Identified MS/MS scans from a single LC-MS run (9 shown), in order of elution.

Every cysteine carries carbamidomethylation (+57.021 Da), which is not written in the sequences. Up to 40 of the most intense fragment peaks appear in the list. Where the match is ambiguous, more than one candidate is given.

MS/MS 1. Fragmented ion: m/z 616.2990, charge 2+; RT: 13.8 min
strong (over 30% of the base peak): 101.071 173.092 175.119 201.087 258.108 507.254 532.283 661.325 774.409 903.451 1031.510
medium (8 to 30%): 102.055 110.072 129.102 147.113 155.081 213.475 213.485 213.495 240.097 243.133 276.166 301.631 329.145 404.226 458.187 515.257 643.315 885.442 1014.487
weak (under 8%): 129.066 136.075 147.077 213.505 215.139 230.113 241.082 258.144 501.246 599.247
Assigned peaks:
- imm Q, 101.071
- imm E, 102.055
- a2, 173.092
- y1, 175.119
- b2, 201.087
- int. EI-CO, 215.139
- int. QT, 230.113
- int. EQ-H2O, 240.097
- int. EI, 243.133
- int. EQ, 258.108
- y2, 276.166
- b3, 329.145
- y3, 404.226
- b4, 458.187
- y8-H2O^2, 507.254
- y4-NH3, 515.257
- y4, 532.283
- y5-H2O, 643.315
- y5, 661.325
- y6, 774.409
- y7-H2O, 885.442
- y7, 903.451
- y8-NH3, 1014.487
- y8, 1031.510
Call: AEQEIEQQTR [near certain]
Calculated mass: 1230.5840 Da | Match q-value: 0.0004

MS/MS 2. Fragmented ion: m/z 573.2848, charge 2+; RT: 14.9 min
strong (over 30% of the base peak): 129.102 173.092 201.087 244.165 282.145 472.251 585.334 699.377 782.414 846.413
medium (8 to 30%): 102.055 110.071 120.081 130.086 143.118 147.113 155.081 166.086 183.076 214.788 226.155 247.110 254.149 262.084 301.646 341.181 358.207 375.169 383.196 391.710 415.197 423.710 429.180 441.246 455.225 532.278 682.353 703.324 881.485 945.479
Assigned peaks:
- a1, 102.055
- y1-H2O, 129.102
- y1-NH3, 130.086
- y1, 147.113
- a2, 173.092
- b2-H2O, 183.076
- b2, 201.087
- y2-H2O, 226.155
- y2, 244.165
- int. VM(ox), 247.110
- int. M(ox)N, 262.084
- b3-H2O, 282.145
- y3-NH3, 341.181
- y3, 358.207
- int. M(ox)NI, 375.169
- y7-CH4SO^2, 391.710
- y7-NH3^2, 415.197
- y7^2, 423.710
- b4-H2O, 429.180
- y4-NH3, 455.225
- y4, 472.251
- y5, 585.334
- y6-NH3, 682.353
- y6, 699.377
- y7-CH4SO, 782.414
- y7, 846.413
- y8-CH4SO, 881.485
- y8, 945.479
Call: EAVM(ox)NINNPK [near certain]
Calculated mass: 1144.5547 Da | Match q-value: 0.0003

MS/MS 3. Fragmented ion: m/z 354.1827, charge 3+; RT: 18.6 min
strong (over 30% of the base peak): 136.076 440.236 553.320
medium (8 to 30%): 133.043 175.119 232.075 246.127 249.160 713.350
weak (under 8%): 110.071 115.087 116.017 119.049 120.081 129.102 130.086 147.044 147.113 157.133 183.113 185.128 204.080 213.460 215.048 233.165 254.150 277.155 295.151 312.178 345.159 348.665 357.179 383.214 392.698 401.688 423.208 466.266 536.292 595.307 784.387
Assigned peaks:
- imm H, 110.071
- imm C(cam), 133.043
- imm Y, 136.076
- int. LA-CO, 157.133
- y1, 175.119
- int. LA, 185.128
- int. AC-CO, 204.080
- int. AC, 232.075
- a2, 249.160
- b2, 277.155
- y2-NH3, 295.151
- y2, 312.178
- int. LAC, 345.159
- y6-NH3^2, 348.665
- y6^2, 357.179
- y3, 383.214
- y7^2, 392.698
- y4-NH3, 423.208
- y4, 440.236
- y5-NH3, 536.292
- y5, 553.320
- y6, 713.350
- y7, 784.387
Call: YLACLGAHR [near certain]
Calculated mass: 1059.5284 Da | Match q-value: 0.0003

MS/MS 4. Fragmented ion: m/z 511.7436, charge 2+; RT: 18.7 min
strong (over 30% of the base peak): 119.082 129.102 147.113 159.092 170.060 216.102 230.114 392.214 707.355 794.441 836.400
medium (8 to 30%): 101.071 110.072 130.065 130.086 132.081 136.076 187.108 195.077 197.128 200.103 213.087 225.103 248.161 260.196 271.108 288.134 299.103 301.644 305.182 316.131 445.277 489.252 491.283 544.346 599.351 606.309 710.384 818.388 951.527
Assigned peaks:
- y1-H2O, 129.102
- y1-NH3, 130.086
- y1, 147.113
- imm W, 159.092
- int. VS, 187.108
- y2, 248.161
- a2, 288.134
- y3, 305.182
- b2, 316.131
- y4, 392.214
- y5, 491.283
- y6, 606.309
- y7, 707.355
- y8-H2O, 818.388
- y8, 836.400
Call: WETDVSGTK [near certain]
Calculated mass: 1021.4716 Da | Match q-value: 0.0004

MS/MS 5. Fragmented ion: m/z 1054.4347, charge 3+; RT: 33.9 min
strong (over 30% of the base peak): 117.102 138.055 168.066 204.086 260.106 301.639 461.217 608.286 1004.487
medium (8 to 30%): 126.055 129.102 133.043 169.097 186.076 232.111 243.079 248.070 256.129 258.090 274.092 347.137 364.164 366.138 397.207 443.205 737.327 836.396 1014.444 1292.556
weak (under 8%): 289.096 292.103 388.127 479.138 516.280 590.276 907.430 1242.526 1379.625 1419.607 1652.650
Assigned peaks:
- y1-H2O, 129.102
- imm C(cam), 133.043
- int. PA, 169.097
- a2, 232.111
- int. CS, 248.070
- int. PC, 258.090
- b2, 260.106
- int. CQ, 289.096
- b3, 347.137
- y3, 364.164
- int. PAVE, 397.207
- y4-H2O, 443.205
- y4, 461.217
- int. CSCA, 479.138
- y5, 608.286
- y6, 737.327
- y7, 836.396
- y8, 907.430
- y9, 1004.487
Call: VCSCATGYM(ox)LHDDQNTCQPAVEFPCGK [very likely]
Calculated mass: 3160.2817 Da | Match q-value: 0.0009

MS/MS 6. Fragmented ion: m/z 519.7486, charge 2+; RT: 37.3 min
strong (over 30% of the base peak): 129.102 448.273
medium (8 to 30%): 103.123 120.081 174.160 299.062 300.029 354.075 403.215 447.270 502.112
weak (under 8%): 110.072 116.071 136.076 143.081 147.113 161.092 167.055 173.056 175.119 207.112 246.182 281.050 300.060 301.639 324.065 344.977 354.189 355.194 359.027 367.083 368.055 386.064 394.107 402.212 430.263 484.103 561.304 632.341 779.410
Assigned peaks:
- imm F, 120.081
- y1-H2O, 129.102
- y1, 147.113
- b2, 173.056
- y2, 246.182
- y4, 561.304
- y5, 632.341
- y6, 779.410
Call: DGSFAWEVK [very likely]
Calculated mass: 1037.4818 Da | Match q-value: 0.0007

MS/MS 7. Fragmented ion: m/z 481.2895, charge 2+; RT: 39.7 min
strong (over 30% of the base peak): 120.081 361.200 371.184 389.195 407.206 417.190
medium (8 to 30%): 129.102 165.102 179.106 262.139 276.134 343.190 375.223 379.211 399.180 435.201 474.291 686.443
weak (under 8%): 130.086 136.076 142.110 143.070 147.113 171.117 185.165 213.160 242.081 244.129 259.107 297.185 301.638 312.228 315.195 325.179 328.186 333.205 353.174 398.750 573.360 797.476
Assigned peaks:
- imm F, 120.081
- y1-H2O, 129.102
- y1-NH3, 130.086
- y1, 147.113
- y2-H2O, 244.129
- b2-NH3, 259.107
- y2, 262.139
- b2, 276.134
- int. LVV, 312.228
- int. VLD, 328.186
- y3, 375.223
- y7-H2O^2, 398.750
- y4, 474.291
- y5, 573.360
- y6, 686.443
- y7-NH3, 797.476
Call: FQLVVLDK [near certain]
Calculated mass: 960.5644 Da | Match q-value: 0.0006

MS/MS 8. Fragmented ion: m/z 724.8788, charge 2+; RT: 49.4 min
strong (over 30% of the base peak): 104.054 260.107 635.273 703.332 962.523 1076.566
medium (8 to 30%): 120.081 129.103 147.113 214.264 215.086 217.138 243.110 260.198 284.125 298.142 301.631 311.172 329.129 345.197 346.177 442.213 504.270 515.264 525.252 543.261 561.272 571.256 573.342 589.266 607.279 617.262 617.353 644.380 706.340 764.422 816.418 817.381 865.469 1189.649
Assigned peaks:
- imm M, 104.054
- imm F, 120.081
- y1-H2O, 129.103
- y1, 147.113
- b3, 260.107
- y2, 260.198
- int. PTF, 346.177
- y4, 504.270
- y5, 617.353
- int. PTFIED, 703.332
- y6, 764.422
- y7, 865.469
- y8, 962.523
- y9, 1076.566
- y10, 1189.649
Call: GAMLNPTFIEDIK [near certain]
Calculated mass: 1447.7381 Da | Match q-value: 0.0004

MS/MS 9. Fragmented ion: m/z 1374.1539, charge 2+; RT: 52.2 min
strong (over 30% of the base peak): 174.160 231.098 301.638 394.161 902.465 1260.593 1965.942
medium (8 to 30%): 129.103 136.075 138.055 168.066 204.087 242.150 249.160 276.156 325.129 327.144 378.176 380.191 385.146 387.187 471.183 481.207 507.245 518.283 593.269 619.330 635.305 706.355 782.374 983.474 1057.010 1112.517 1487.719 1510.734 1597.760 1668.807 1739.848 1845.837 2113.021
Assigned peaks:
- y1-H2O, 129.103
- imm Y, 136.075
- b2, 231.098
- int. IQ, 242.150
- y2, 276.156
- y3-H2O, 387.187
- b3, 394.161
- b4, 507.245
- y4, 518.283
- int. PEAASH, 593.269
- y5, 619.330
- b5, 635.305
- b6, 782.374
- y7, 902.465
- y17^2, 983.474
- y18^2, 1057.010
- y19-NH3^2, 1112.517
- y10, 1260.593
- b13, 1487.719
- y12, 1510.734
- y13, 1597.760
- y14, 1668.807
- y15, 1739.848
- b16, 1845.837
- y17, 1965.942
- y18, 2113.021
Call: TEYIQFPEAASHLPTCPWTIEEK [near certain]
Calculated mass: 2746.2949 Da | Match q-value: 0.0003

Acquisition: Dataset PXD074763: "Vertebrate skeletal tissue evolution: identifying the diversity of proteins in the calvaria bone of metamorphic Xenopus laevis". Material from Xenopus laevis was analysed. Stage NF60 calvaria cleaned with collagenase/trypsin and dried, chondroitinase-treated, then extracted sequentially with 4 M guanidine (E1) and 0.5 M EDTA (E2). SP3 cleanup and trypsin digestion, reversed-phase nanoLC on UltiMate 3000 with Q Exactive HF-X, HCD. Conditions of this sample: material: calvaria bone (frontoparietal); time: stage NF60 (metamorphic tadpole). Peptides were produced with trypsin as the protease. Fragmentation: HCD; instrument: Q Exactive HF-X.